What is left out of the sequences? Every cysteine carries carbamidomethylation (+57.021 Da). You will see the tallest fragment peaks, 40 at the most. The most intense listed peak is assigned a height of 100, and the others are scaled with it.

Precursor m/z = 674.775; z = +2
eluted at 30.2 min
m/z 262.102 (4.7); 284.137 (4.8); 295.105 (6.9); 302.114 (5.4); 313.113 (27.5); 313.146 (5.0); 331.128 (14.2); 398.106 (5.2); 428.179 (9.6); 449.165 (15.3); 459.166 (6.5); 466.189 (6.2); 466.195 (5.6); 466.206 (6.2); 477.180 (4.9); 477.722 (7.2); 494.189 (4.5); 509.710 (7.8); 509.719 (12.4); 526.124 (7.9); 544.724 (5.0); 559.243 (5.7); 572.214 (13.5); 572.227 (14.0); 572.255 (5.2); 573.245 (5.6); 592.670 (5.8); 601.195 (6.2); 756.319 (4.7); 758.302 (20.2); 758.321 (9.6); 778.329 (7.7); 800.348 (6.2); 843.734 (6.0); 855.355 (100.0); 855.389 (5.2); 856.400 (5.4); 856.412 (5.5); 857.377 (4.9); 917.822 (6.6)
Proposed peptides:
1. ENSYPWPY[Phospho]GR (0.90)
Formula: C59H78N15O20P; Cleavages seen: 4 of 9; From protein: Aurora kinase B (AURKB, Q96GD4); Protein positions: 5-14; Species: Homo sapiens; Residues the ladder does not order: E1-S3, P7-R10
Matched peaks:
m/z 262.102 (4.7) <?>; 284.137 (4.8) <?>; 295.105 (6.9) <?>; 302.114 (5.4) <?>; 313.113 (27.5) <b3-H2O>; 313.146 (5.0) <?>; 331.128 (14.2) <b3>; 398.106 (5.2) <?>; 428.179 (9.6) <y6++>; 449.165 (15.3) <?>; 459.166 (6.5) <?>; 466.189 (6.2) <?>; 466.195 (5.6) <a4>; 466.206 (6.2) <?>; 477.180 (4.9) <?>; 477.722 (7.2) <?>; 494.189 (4.5) <b4>; 509.710 (7.8) <y7++>; 509.719 (12.4) <?>; 526.124 (7.9) <?>; 544.724 (5.0) <y8-NH3++>; 559.243 (5.7) <?>; 572.214 (13.5) <?>; 572.227 (14.0) <y4>; 572.255 (5.2) <?>; 573.245 (5.6) <?>; 592.670 (5.8) <?>; 601.195 (6.2) <?>; 756.319 (4.7) <?>; 758.302 (20.2) <y5>; 758.321 (9.6) <?>; 778.329 (7.7) <?>; 800.348 (6.2) <?>; 843.734 (6.0) <?>; 855.355 (100.0) <y6>; 855.389 (5.2) <?>; 856.400 (5.4) <?>; 856.412 (5.5) <?>; 857.377 (4.9) <?>; 917.822 (6.6) <?>

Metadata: This one is from Homo sapiens. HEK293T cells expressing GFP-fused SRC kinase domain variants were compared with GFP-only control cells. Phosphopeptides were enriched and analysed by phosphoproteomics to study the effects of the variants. Experimental condition: strain: HEK293T; material: cell lysate; extract: TiO2 phosphopeptide enrichment. The peptides result from digestion with trypsin.